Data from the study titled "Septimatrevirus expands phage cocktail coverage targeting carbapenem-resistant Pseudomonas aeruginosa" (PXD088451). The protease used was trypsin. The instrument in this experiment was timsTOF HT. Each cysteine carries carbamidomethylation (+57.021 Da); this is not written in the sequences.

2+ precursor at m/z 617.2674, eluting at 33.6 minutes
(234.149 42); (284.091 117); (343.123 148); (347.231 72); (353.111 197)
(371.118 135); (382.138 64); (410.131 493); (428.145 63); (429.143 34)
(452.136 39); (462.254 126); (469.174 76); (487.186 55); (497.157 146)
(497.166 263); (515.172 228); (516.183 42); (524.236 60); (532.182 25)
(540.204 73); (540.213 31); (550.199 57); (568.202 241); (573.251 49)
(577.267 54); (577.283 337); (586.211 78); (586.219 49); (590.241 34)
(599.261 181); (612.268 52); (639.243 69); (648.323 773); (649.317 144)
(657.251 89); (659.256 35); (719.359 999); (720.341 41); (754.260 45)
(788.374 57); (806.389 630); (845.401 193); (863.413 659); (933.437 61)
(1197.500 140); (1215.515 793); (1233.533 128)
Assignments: 719.359 -> y7; 648.323 -> y6; 863.413 -> y9; 806.389 -> y8; 410.131 -> b5-H2O; 577.283 -> y5; 497.166 -> b6-H2O; 568.202 -> b7-H2O; 515.172 -> b6; 353.111 -> b4-H2O; 845.401 -> y9-H2O; 371.118 -> b4; 1233.533 -> p; 462.254 -> y4; 284.091 -> b3; 657.251 -> b8; 586.211 -> b7; 347.231 -> y3; 639.243 -> b8-H2O; 428.145 -> b5; 524.236 -> y11-H2O^2; 788.374 -> y8-H2O; 754.260 -> b9-H2O; 234.149 -> y2
Peptide call: (pyro)-QGDSGSAADDLSK (high, 99%)
PTMs: cyclisation to pyroglutamate on the N-terminus; Chemical formula: C48H76N14O24; Neutral mass: 1232.520 Da